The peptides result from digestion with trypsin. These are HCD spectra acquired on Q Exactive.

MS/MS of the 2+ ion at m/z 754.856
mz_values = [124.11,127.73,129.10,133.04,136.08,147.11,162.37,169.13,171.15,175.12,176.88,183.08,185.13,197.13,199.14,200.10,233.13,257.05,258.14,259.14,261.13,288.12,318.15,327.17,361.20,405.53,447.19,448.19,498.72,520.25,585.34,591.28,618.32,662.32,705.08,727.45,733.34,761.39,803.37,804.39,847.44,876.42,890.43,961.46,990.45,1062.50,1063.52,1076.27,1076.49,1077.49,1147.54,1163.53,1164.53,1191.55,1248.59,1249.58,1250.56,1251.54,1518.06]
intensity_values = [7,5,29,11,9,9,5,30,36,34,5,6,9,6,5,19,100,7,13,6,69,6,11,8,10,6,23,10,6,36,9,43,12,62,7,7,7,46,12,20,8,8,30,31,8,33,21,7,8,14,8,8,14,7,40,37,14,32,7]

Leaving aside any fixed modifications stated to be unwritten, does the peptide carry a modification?
Yes. What should be reported: oxidation on M1.

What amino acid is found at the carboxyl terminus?
Arginine (R)

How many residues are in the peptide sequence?
Peptide length = 16 residues.

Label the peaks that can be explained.
175.12 [y1 +R] | 520.25 [y6] | 591.28 [y7 +A] | 662.32 [y8 +A] | 761.39 [y9 +V] | 890.43 [y10 +E] | 961.46 [y11 +A] | 1062.50 [y12 +T] | 1191.55 [y13 +E] | 1248.59 [y14 +G] | 261.13 [b2 +M(+15.99)L] | 318.15 [b3 +G] | 447.19 [b4 +E] | 197.13 [b2-CH4SO] | 233.13 [a2] | 200.10 [AAG internal] | 288.12 [GET internal]

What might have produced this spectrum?
  M(+15.99)LGETAEVAAGSSGGR: very strong

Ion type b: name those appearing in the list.
b2, b3 and b4.